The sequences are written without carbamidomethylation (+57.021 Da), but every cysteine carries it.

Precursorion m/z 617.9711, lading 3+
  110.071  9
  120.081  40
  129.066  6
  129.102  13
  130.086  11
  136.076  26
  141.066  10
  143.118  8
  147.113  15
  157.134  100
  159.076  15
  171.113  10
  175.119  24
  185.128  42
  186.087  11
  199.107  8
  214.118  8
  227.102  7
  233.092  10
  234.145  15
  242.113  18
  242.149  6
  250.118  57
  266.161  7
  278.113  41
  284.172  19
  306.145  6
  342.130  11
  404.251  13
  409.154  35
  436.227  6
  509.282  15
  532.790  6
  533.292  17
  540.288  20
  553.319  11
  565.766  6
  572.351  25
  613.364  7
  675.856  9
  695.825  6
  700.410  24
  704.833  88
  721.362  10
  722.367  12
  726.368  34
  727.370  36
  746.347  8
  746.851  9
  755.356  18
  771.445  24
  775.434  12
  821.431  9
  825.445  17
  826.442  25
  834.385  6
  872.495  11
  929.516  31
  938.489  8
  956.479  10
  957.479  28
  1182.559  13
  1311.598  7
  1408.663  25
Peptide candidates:
* ALGTTPEDEYK[+114.0429]EGLSK - confident
PTMs: a diglycine remnant of ubiquitin on K11; Chemical formula: C79H126N20O31; Intensity explained: 39%; Backbone bonds with an ion: 12 of 15; Source protein: Ribosome assembly factor mrt4 (A0A0F7SLG1); Residues: 77-92; Organism: Phaffia rhodozyma; Precursor neutral mass: 1850.891 Da; Stretches of unproven order: A1-L2, D8-E9, G13-L14
Fragment matches:
  157.134 a2
  704.833 y11++
  185.128 b2
  136.076 Imm-Y
  1408.663 y11
  755.356 y12++
  533.292 y5
  234.145 y2
  147.113 y1
  1182.559 y9
  404.251 y4
  129.102 y1-H2O
  775.434 y6
  130.086 y1-NH3
  342.130 internal-PED
  746.851 y12-NH3++
  938.489 y7
  746.347 y12-H2O++
  1311.598 y10
  834.385 y14++
  242.149 b3
  695.825 y11-H2O++
Likely also present: NYMVWGAGAHK (2+), giving b2 278.113, y2 284.172, b3 409.154, y6 540.288, y7 726.368, y9 956.479

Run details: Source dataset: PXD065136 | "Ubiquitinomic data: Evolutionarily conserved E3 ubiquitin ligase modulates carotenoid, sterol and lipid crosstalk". The sample under study is from Phaffia rhodozyma. The sample: strain: CBS 6938; genotype: wild type; material: cells; time: 12 h culture; extract: K-ε-GG ubiquitin remnant peptide enrichment. Enzyme used for proteolysis: trypsin. Instrument: Q Exactive HF-X, HCD.